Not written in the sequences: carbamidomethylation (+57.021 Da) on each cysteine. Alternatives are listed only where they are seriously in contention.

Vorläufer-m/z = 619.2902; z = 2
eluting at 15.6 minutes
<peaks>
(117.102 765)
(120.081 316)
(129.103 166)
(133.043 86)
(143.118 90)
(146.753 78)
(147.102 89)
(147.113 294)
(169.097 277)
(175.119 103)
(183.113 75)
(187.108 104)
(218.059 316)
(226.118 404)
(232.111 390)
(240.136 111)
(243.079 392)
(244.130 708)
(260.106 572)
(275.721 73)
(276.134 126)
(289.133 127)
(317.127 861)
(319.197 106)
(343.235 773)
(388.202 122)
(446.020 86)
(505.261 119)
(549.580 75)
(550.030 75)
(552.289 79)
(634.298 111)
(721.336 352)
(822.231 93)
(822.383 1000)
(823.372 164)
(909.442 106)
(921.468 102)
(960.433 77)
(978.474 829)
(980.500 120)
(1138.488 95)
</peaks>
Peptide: VCGVTSEGETAK [firm, 99%]
Calculated monoisotopic mass: 1236.5656 Da
Mass error: +0.2 ppm
Explained intensity: 48%
Cleavages seen: 8 of 11
Observed mass: 1236.566 Da
Ions assigned:
<peaks>
(117.102 765) unassigned
(120.081 316) unassigned
(129.103 166) y1-H2O
(133.043 86) Imm-C(cam)
(143.118 90) unassigned
(146.753 78) unassigned
(147.102 89) unassigned
(147.113 294) y1
(169.097 277) unassigned
(175.119 103) unassigned
(183.113 75) unassigned
(187.108 104) unassigned
(218.059 316) int. CG
(226.118 404) unassigned
(232.111 390) a2
(240.136 111) unassigned
(243.079 392) unassigned
(244.130 708) unassigned
(260.106 572) b2
(275.721 73) unassigned
(276.134 126) unassigned
(289.133 127) a3
(317.127 861) b3
(319.197 106) y3
(343.235 773) unassigned
(388.202 122) unassigned
(446.020 86) unassigned
(505.261 119) y5
(549.580 75) unassigned
(550.030 75) unassigned
(552.289 79) unassigned
(634.298 111) y6
(721.336 352) y7
(822.231 93) unassigned
(822.383 1000) y8
(823.372 164) unassigned
(909.442 106) unassigned
(921.468 102) unassigned
(960.433 77) unassigned
(978.474 829) y10
(980.500 120) unassigned
(1138.488 95) unassigned
</peaks>

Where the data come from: Sample organism: Oryza sativa. The study identifies proteins that bind the rice protein MHZ9 by immunoprecipitation and mass spectrometry. Ethylene-treated etiolated seedlings expressing GFP-MHZ9 were to be compared with wild-type seedlings as negative control. Recorded for this sample: material: etiolated seedlings; treatment: ethylene; dose: 10 μL/L; time: 8 h ethylene, 2-day-old seedlings; extract: GFP-Trap immunoprecipitation. Digestion of the proteins employed trypsin. The peptides were measured on Q Exactive.